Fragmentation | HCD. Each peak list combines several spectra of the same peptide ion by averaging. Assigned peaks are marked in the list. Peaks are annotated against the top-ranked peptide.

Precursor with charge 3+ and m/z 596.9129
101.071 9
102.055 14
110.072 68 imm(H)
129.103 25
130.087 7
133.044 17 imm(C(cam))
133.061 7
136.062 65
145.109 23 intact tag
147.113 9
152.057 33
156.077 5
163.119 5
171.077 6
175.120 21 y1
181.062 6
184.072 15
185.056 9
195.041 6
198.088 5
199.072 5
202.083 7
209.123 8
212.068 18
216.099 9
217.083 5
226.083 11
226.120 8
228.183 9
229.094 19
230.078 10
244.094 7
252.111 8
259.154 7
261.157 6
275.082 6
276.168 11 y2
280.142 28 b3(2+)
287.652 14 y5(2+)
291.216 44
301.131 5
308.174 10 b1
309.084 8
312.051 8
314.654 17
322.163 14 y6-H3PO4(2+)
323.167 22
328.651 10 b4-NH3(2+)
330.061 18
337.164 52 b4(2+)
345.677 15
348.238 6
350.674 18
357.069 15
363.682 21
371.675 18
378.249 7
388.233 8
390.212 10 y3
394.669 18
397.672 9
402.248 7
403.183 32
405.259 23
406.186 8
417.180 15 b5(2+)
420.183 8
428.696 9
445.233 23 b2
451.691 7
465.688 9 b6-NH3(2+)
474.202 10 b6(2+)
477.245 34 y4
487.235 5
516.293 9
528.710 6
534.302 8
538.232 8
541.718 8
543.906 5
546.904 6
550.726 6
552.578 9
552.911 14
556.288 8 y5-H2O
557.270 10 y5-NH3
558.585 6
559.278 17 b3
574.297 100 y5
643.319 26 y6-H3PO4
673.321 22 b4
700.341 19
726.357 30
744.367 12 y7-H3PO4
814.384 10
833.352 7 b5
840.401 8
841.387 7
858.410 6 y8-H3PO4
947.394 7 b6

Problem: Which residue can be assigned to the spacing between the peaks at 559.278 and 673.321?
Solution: Observed 114.043, residue mass 114.043, matched to asparagine (N).

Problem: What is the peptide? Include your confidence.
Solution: (itraq4)-YHNNC(cam)NTS(ph)PSNTR
Estimated confidence: 0.99

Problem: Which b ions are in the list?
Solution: b1, b2, b3, b4, b5 and b6.

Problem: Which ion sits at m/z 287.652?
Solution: The ion at m/z 287.652 is y5(2+), corresponding to the last 5 residues (PSNTR), charge 2+.

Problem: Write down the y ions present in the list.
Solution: y1, y2, y3, y4 and y5.